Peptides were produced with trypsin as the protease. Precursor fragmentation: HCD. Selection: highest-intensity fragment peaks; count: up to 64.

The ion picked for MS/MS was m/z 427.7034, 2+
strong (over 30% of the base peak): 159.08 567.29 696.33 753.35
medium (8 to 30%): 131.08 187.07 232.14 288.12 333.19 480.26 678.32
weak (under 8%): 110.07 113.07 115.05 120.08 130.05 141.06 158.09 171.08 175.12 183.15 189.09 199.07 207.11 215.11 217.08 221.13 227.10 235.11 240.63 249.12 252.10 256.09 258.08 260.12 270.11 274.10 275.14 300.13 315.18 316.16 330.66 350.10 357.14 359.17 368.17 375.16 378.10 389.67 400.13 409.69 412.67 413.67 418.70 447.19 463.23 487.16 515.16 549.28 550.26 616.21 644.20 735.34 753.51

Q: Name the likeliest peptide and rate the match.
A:
#1 TGESFTGR [99%]

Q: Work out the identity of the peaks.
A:
imm F 120.08
a2 131.08
b2-H2O 141.06
y1-NH3 158.09
b2 159.08
y1 175.12
int. GE 187.07
int. ES-CO 189.09
int. ES-H2O 199.07
int. SF-CO 207.11
y2-NH3 215.11
int. ES 217.08
int. FT-CO 221.13
y2 232.14
int. SF 235.11
y4++ 240.63
int. FT 249.12
int. GES-H2O 256.09
a3 260.12
b3-H2O 270.11
int. GES 274.10
y5-H2O++ 275.14
b3 288.12
y3-H2O 315.18
y3-NH3 316.16
y3 333.19
b4-H2O 357.14
y7-H2O++ 368.17
precursor-H2O++ 418.70
y4-NH3 463.23
y4 480.26
y5-H2O 549.28
y5-NH3 550.26
y5 567.29
y6-H2O 678.32
y6 696.33
y7-H2O 735.34
y7 753.35

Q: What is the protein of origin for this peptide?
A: Carbamoyl phosphate synthase arginine-specific small chain (RHTO0S_06e07536g, A0A061AWE6, Rhodotorula toruloides), residues 46 to 53; number of other genes with the same peptide: 2.